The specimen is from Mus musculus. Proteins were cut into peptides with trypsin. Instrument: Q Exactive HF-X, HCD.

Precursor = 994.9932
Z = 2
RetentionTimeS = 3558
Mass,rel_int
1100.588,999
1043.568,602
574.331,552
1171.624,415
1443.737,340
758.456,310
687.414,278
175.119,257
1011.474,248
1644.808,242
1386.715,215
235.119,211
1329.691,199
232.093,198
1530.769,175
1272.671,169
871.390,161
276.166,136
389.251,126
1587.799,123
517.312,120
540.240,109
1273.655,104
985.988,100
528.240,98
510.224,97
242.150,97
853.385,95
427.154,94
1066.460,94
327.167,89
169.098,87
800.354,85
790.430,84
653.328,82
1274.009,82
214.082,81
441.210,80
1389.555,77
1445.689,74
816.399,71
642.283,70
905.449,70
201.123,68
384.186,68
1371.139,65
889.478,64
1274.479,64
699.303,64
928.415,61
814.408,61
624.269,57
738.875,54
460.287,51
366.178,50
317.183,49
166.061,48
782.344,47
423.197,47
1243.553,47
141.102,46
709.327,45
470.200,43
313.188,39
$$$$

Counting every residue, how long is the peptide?
Residue count: 24.

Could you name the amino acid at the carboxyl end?
Arginine, R.

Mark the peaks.
1100.59: y12; 1043.57: y11; 574.33: y6; 1171.62: y13; 1443.74: y17; 758.46: y8; 687.41: y7; 175.12: y1; 1644.81: y20; 1386.72: y16; 1329.69: y15; 232.09: b3; 1530.77: y18; 1272.67: y14; 871.39: b12-H2O; 276.17: y2; 389.25: y3; 1587.80: y19; 517.31: y5; 985.99: precursor-H2O²⁺; 528.24: b7-H2O; 242.15: int(ALG); 327.17: b4-H2O; 800.35: b11-H2O; 214.08: b3-H2O; 441.21: b6-H2O; 642.28: b9-H2O; 201.12: int(SL); 384.19: b5-H2O; 699.30: b10-H2O; 928.42: b13-H2O; 460.29: y4

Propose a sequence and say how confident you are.
1) SGSLGGSGGGTAGPGMALGGALTR | almost certain

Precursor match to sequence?
The error is -1.4 ppm, given a calculated m/z of 994.9945.

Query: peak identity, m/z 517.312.
The ion y5 accounts for m/z 517.312: the last 5 residues (GALTR), charge 1+.

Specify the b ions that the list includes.
b3.